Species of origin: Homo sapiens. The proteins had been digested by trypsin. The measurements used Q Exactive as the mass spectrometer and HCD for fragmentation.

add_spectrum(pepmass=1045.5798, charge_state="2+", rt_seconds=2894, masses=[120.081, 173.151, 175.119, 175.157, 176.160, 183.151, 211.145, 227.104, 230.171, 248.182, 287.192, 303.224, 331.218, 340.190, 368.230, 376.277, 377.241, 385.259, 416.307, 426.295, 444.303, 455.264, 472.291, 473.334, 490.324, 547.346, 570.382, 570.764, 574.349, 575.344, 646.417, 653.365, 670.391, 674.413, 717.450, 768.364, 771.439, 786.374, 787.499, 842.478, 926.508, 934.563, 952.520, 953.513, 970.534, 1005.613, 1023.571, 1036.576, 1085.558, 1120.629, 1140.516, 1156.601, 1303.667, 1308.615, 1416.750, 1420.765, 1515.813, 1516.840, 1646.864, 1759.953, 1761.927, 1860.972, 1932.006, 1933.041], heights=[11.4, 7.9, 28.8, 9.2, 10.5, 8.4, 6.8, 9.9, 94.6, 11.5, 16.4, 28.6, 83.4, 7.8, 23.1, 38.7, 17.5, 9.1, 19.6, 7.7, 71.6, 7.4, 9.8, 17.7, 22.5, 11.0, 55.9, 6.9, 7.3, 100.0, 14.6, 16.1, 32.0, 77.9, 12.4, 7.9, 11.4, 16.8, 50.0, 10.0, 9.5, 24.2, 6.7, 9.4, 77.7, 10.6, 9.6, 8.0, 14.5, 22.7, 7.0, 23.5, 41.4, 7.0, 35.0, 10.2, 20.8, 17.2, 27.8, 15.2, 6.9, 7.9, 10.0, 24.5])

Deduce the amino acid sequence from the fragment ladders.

Precursor m/z 1045.5798, charge 2+, neutral mass 2089.145 Da.

Stepping through the y ions from the C-terminus, beginning from water plus a proton (19.018):
y1 175.119: +156.101 = R
y3 385.259: +210.140 = tentatively L/I + P, order unknown
y4 472.291: +87.032 = S
y6 670.391: +198.100 = tentatively P + T, order unknown
y7 771.439: +101.048 = T
y8 842.478: +71.039 = A
y9 970.534: +128.056 = Q
y10 1085.558: +115.024 = D
y11 1156.601: +71.043 = A
y12 1303.667: +147.066 = F
y13 1416.750: +113.083 = L/I
y14 1515.813: +99.063 = V
y15 1646.864: +131.051 = M
y16 1759.953: +113.089 = L/I
Remaining mass between the last y ion and MH+: 330.20 = T with the terminal +229.16

The b ions, taken from the N-terminus, build up from a proton (1.007):
b1 331.218: +330.211 = T with the terminal +229.16
b2 444.303: +113.085 = L/I
b3 575.344: +131.041 = M
b4 674.413: +99.069 = V
b5 787.499: +113.086 = L/I
b6 934.563: +147.064 = F
b7 1005.613: +71.050 = A
b8 1120.629: +115.016 = D
b ion 1420.765: +300.136 = tentatively H + Y, or N + W, order unknown

What the steps support is (tmt)-TLMVLFADQAT[198.100 Da]S[210.140 Da]R; they leave the rest open. Each L may be isoleucine.

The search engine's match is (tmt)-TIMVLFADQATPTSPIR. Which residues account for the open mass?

198.100 = PT (calculated 198.100)
210.140 = PI (calculated 210.137)
Its calculated mass is 2089.144 Da, and the precursor gives 2089.145.

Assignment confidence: 0.99
Interpreted peaks: 120.081 (immonium F); 175.119 (y1); 183.151 (PI-CO internal); 211.145 (PI internal); 230.171 (tag ion); 303.224 (a1); 331.218 (b1); 368.230 (y3-NH3); 385.259 (y3); 416.307 (a2); 426.295 (b2-H2O); 444.303 (b2); 455.264 (y4-NH3); 472.291 (y4); 547.346 (a3); 575.344 (b3); 646.417 (a4); 653.365 (y6-NH3); 670.391 (y6); 674.413 (b4); 771.439 (y7); 787.499 (b5); 842.478 (y8); 934.563 (b6); 952.520 (y9-H2O); 953.513 (y9-NH3); 970.534 (y9); 1005.613 (b7); 1036.576 (precursor-H2O^2); 1085.558 (y10); 1120.629 (b8); 1156.601 (y11); 1303.667 (y12); 1416.750 (y13); 1420.765 (b11); 1515.813 (y14); 1646.864 (y15); 1759.953 (y16)